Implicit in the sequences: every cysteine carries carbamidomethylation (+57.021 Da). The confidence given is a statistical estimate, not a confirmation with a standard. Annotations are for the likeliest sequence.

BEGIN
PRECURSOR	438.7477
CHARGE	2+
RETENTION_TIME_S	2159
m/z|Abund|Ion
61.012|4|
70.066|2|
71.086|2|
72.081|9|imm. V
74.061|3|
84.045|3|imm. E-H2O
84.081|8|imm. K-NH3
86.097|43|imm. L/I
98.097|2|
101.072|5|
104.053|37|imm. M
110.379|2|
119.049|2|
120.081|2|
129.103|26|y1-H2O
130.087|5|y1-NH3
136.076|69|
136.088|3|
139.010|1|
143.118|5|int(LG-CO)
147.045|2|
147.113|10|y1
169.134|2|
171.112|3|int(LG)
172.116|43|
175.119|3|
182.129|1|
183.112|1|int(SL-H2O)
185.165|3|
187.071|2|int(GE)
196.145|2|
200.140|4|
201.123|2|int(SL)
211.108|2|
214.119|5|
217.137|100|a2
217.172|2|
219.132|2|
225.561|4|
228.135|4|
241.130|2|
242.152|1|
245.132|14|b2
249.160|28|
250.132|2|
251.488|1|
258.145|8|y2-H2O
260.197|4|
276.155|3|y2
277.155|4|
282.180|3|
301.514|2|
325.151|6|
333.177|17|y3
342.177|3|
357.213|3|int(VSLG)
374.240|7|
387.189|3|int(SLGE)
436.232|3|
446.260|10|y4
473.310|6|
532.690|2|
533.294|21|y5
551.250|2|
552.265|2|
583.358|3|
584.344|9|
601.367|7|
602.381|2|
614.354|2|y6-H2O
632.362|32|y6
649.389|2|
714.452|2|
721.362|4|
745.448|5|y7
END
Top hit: MIVSLGEK
Chance of being right: 0.99
Chemical formula: C38H69N9O12S
Calculated monoisotopic mass: 875.4786 Da
Error: +2.5 ppm
Backbone bonds with an ion: 7 of 7
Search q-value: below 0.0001
Precursor neutral mass: 875.481 Da
Residues the ladder does not order: none

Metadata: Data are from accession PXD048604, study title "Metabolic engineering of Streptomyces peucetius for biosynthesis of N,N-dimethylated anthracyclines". Derived from Streptomyces peucetius subsp. caesius. Proteolysis was carried out with trypsin. Instrument: Q Exactive HF, HCD.